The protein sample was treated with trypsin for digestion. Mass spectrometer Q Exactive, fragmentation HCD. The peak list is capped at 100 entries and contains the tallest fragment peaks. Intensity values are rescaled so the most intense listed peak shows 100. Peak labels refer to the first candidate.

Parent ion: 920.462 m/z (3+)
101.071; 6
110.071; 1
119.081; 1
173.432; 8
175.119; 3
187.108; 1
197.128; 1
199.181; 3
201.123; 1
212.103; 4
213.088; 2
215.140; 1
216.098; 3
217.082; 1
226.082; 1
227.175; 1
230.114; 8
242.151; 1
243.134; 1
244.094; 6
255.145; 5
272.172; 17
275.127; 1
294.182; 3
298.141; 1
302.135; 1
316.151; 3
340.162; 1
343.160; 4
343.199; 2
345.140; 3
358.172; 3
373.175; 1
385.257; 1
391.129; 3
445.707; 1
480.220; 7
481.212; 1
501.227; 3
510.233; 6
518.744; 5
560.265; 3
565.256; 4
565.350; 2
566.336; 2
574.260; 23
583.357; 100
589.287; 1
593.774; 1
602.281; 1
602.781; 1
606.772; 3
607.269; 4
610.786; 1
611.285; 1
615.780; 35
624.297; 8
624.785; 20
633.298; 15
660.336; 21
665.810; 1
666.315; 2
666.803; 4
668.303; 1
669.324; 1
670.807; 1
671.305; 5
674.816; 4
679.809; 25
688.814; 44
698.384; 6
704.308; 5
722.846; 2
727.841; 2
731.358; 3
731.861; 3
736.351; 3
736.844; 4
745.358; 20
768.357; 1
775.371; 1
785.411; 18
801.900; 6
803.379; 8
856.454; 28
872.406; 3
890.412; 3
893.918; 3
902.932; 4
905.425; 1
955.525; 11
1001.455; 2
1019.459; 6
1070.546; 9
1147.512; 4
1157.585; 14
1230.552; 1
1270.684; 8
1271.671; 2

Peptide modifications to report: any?
Modifications to report: none.

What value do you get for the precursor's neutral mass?
2758.364 Da, obtained as 3 × (m/z − 1.00728).

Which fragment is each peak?
| m/z | ion |
|---|---|
| 175.119 | y1 +R |
| 272.172 | y2 +P |
| 385.257 | y3 +L |
| 583.357 | y5 +PT |
| 698.384 | y6 +D |
| 785.411 | y7 +S |
| 856.454 | y8 +A |
| 955.525 | y9 +V |
| 1070.546 | y10 +D |
| 1157.585 | y11 +S |
| 244.094 | b2 +NE |
| 343.160 | b3 +V |
| 480.220 | b4 +H |
| 704.308 | b6 +HS |
| 803.379 | b7 +V |
| 890.412 | b8 +S |
| 445.707 | b8²⁺ |
| 1019.459 | b9 +E |
| 510.233 | b9²⁺ |
| 1147.512 | b10 +Q |
| 574.260 | b10²⁺ |
| 624.785 | b11²⁺ +T |
| 688.814 | b12²⁺ +Q |
| 745.358 | b13²⁺ +I |
| 801.900 | b14²⁺ +L |
| 902.932 | b16²⁺ +SD |
| 255.145 | y2-NH3 |
| 565.350 | y5-H2O |
| 566.336 | y5-NH3 |
| 226.082 | b2-H2O |
| 872.406 | b8-H2O |
| 1001.455 | b9-H2O |
| 501.227 | b9-H2O²⁺ |
| 565.256 | b10-H2O²⁺ |
| 1230.552 | b11-H2O |
| 615.780 | b11-H2O²⁺ |
| 679.809 | b12-H2O²⁺ |
| 736.351 | b13-H2O²⁺ |
| 736.844 | b13-NH3²⁺ |
| 893.918 | b16-H2O²⁺ |
| 216.098 | a2 |
| 187.108 | int. SV |
| 197.128 | int. TL-H2O |
| 199.181 | int. IL-CO |
| 201.123 | int. LS |
| 212.103 | int. QT-H2O |
| 213.088 | int. DP |
| 215.140 | int. TL |
| 217.082 | int. SE |
| 227.175 | int. IL |
| 230.114 | int. QT |
| 242.151 | int. QI |
| 275.127 | int. HH |
| 298.141 | int. VSE-H2O |
| 302.135 | int. SDV |
| 316.151 | int. VSE |
| 340.162 | int. QTQ-H2O |
| 343.199 | int. TQI |
| 345.140 | int. SEQ |
| 358.172 | int. QTQ |
| 373.175 | int. SDVA |
| 101.071 | imm Q |
| 110.071 | imm H |

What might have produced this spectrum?
NEVHHSVSEQTQILSDVASDPTLPR (secure, 99%)

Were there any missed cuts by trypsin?
Count: 0.